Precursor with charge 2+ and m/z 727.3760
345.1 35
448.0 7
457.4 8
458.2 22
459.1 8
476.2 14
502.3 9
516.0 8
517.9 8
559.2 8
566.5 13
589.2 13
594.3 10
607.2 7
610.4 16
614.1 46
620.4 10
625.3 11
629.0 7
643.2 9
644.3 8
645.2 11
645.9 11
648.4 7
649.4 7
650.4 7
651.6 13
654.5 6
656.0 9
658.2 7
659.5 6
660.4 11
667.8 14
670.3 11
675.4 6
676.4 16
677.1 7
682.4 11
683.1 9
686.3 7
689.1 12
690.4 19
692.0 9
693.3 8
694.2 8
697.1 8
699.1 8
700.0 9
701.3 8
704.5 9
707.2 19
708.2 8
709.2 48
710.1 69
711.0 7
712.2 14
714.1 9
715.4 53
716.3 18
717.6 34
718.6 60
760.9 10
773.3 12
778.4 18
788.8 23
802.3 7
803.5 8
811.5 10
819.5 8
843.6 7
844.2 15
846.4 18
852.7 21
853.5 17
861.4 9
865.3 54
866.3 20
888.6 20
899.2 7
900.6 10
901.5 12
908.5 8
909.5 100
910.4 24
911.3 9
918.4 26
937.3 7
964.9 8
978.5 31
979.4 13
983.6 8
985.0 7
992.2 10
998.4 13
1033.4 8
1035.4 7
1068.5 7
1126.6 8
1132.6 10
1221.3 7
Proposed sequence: SFAGLISGNADVFR (near certain, 99%)
Elemental formula: C65H100N18O20; Theoretical neutral mass: 1452.7361 Da; Precursor mass error: +0.9 ppm; Share of listed intensity explained: 30%; Cleavages seen: 8 of 13; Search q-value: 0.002; Order taken from the database: S1-F2, A3-L5, G8-N9, F13-R14
Ions assigned:
718.6 prec-18^2+
865.3 y8
715.4 b8-18
345.1 b4-18
978.5 y9
918.4 b10
458.2 b5-18
866.3 y8 13C
716.3 b8-18 13C
778.4 y7
676.4 b7
610.4 y12^2+
476.2 b5
979.4 y9 13C
901.5 b10-17
1132.6 b12
819.5 a9
459.1 b5-18 13C
1033.4 b11
648.4 a7
607.2 y5

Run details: The peptides result from digestion with trypsin. Fragmentation method: CID. MS2 resolution: low (0.5 m/z tolerance).